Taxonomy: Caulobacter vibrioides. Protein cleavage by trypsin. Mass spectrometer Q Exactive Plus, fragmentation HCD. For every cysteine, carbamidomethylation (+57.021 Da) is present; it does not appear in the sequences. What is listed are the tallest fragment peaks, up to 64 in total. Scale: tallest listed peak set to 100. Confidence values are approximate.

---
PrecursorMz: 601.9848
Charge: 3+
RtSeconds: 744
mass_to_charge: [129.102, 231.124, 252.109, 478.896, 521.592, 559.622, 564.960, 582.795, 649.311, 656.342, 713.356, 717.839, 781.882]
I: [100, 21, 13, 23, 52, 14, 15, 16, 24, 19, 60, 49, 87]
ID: LKHNFGMARPEGYRK
Match confidence: 0.90
Mods: none | Explained intensity: 68% | Bond coverage: 4 of 14 | Source protein: Acetyl-coenzyme A carboxylase carboxyl transferase subunit alpha (accA, B8H2N7) | Location: 126-140
Fragment matches: 582.795 (y(10)²⁺), 656.342 (y(11)²⁺), 713.356 (y(12)²⁺), 781.882 (y(13)²⁺), 521.592 (y(13)³⁺), 129.102 (y(1)-H2O)